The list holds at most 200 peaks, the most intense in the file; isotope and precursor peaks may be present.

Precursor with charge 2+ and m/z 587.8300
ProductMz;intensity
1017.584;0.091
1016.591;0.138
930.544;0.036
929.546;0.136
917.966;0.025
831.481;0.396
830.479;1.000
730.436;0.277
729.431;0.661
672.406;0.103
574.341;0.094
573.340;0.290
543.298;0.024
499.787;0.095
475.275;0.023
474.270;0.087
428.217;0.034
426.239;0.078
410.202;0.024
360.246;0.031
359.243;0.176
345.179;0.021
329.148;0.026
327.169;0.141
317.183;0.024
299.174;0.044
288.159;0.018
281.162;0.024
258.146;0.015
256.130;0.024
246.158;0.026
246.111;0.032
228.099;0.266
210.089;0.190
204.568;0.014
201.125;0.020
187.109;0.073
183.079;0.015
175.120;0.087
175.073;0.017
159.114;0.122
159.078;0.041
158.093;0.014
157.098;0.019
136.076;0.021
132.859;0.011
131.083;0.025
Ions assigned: {"175.120": "y1 +R", "246.158": "y2 +A", "359.243": "y3 +L", "474.270": "y4 +D", "573.340": "y5 +V", "672.406": "y6 +V", "729.431": "y7 +G", "830.479": "y8 +T", "929.546": "y9 +V", "159.078": "b2 +AS", "246.111": "b3 +S", "345.179": "b4 +V", "158.093": "y1-17", "499.787": "y10-18^2", "228.099": "b3-18", "327.169": "b4-18", "428.217": "b5-18", "131.083": "a2", "317.183": "a4", "157.098": "GV internal", "159.114": "SV-28 internal", "175.073": "SS internal", "187.109": "SV internal", "201.125": "VT internal", "258.146": "VTG internal", "288.159": "SVT internal", "360.246": "y3 isotope", "475.275": "y4 isotope", "574.341": "y5 isotope", "730.436": "y7 isotope", "831.481": "y8 isotope", "930.544": "y9 isotope"}
Sequence: ASSVTGVVDLAR (prob. 0.99)
Elemental formula: C49H87N15O18
Mass error: +8.6 ppm
Bonds covered: 10 of 11
From protein: Perilipin-5 (PLIN5, Q00G26)
Protein's organism: Homo sapiens
Stretches of unproven order: A1-S2

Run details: The sample was prepared from Homo sapiens. Fragmentation | HCD.